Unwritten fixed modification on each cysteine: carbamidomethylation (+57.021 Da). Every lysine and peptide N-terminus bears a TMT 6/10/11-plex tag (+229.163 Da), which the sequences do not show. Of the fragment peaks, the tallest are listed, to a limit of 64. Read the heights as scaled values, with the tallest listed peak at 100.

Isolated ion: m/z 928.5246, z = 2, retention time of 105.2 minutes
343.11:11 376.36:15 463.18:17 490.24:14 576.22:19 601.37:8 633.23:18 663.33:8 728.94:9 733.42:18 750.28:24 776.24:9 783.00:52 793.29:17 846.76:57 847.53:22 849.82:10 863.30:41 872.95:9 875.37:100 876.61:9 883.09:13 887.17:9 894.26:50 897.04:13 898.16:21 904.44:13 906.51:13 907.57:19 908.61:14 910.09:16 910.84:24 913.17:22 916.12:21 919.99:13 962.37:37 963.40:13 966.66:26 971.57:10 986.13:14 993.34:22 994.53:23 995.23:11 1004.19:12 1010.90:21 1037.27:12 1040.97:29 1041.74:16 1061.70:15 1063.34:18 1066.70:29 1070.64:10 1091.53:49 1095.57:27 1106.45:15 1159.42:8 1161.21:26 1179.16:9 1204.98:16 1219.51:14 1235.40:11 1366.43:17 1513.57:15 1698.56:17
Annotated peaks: [(463.18, "y2 +SK"), (576.22, "y3 +L"), (633.23, "y4 +G"), (793.29, "y5 +C"), (894.26, "y6 +T"), (993.34, "y7 +V"), (1106.45, "y8 +L"), (1235.40, "y9 +E"), (1366.43, "y10 +M"), (1513.57, "y11 +F"), (343.11, "b1 +L"), (490.24, "b2 +F"), (750.28, "b4 +ME"), (863.30, "b5 +L"), (962.37, "b6 +V"), (1063.34, "b7 +T"), (776.24, "y5-NH3"), (963.40, "b6 isotope")]
Best hit: LFMELVTCGLSK
Certainty: 99%
Other possibilities: -
Modified residues: only the fixed ones; Theoretical neutral mass: 1855.0353 Da; Precursor error: -0.4 ppm; Bonds covered: 10 of 11; Protein match: Small ribosomal subunit protein mS31 (Mrps31, Q61733); Residues: 338-349; Protein's organism: Mus musculus; Precursor neutral mass: 1855.035 Da; Stretches of unproven order: S11-K12

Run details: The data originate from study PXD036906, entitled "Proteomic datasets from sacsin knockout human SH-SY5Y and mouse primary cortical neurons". Biological source: Mus musculus. Proteolysis: trypsin. MS2 fragmentation method: CID. The fragment scans are low resolution (about ±0.5 m/z).